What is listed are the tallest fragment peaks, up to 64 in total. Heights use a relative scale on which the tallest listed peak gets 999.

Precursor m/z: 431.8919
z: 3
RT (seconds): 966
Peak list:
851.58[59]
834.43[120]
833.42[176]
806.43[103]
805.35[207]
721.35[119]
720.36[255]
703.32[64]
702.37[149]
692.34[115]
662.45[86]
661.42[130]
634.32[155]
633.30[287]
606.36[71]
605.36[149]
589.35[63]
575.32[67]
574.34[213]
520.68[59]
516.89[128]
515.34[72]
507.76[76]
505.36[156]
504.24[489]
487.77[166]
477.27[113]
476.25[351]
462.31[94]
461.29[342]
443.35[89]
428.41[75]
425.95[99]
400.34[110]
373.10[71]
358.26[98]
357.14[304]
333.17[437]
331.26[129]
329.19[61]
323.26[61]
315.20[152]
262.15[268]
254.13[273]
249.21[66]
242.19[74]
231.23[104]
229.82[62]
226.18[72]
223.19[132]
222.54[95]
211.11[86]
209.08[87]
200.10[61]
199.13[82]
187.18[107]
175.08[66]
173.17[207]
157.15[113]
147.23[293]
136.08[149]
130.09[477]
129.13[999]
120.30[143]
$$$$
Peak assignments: 147.23 [y1], 262.15 [y2], 333.17 [y3], 461.29 [y4], 231.23 [y4++], 661.42 [y6], 331.26 [y6++], 520.68 [y9++], 254.13 [b2], 357.14 [b3], 504.24 [b4], 633.30 [b5], 720.36 [b6], 833.42 [b7], 516.89 [b9++], 315.20 [y3-H2O], 507.76 [b9-H2O++], 226.18 [a2], 329.19 [a3], 476.25 [a4], 129.13 [a1 or y1-H2O], 574.34 [y5 or b10++], 425.95 [precursor-H2O+++], 358.26 [b3 isotope], 462.31 [y4 isotope], 505.36 [b4 isotope], 634.32 [b5 isotope], 721.35 [b6 isotope], 834.43 [b7 isotope]
First choice: RPCFESLKADK
Probability: 99%
Other contenders: -
Modifications: none; Calculated monoisotopic mass: 1292.6547 Da; Precursor error: -0.6 ppm; Share of listed intensity explained: 62%; Bond coverage: 9 of 10; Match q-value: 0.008; Taxon: Homo sapiens; Neutral mass: 1292.654 Da; Order taken from the database: R1-P2

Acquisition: The sample originates from Homo sapiens. Proteins were proteolysed with trypsin. The measurements were made on Orbitrap Fusion. Fragment tolerance: 0.5 m/z.